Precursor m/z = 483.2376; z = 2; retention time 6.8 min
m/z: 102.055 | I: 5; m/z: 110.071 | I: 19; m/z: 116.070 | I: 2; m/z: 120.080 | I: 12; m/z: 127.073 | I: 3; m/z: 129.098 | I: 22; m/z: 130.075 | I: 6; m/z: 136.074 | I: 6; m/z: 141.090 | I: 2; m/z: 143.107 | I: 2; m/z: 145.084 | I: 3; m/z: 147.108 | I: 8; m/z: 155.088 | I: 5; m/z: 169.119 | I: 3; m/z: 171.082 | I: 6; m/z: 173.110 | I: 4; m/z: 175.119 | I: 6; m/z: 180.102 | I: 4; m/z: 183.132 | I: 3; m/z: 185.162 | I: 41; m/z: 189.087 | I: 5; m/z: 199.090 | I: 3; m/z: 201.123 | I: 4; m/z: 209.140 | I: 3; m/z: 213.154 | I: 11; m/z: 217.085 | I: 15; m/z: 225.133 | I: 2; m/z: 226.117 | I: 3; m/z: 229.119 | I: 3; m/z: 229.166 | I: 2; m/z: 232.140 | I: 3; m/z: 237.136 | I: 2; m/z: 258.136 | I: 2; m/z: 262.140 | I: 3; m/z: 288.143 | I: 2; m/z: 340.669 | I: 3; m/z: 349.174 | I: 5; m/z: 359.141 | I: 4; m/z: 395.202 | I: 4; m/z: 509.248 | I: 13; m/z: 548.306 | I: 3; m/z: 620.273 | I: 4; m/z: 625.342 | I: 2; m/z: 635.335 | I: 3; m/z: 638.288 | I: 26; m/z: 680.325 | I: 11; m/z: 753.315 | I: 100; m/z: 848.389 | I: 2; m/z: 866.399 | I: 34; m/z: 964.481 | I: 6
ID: VLDENYGR, probability 99%
Chemical formula: C41H64N12O15
Precursor mass error: -0.8 ppm
Cleavages seen: 7 of 7
Measured neutral mass: 964.461 Da
Identified fragments:
753.315 → y6
866.399 → y7
638.288 → y5
509.248 → y4
175.119 → y1
136.074 → immonium Y
102.055 → immonium E
201.123 → internal LD-28
620.273 → y5-18
395.202 → y3
232.140 → y2
229.119 → internal LD
848.389 → y7-18

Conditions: The peptides result from digestion with trypsin.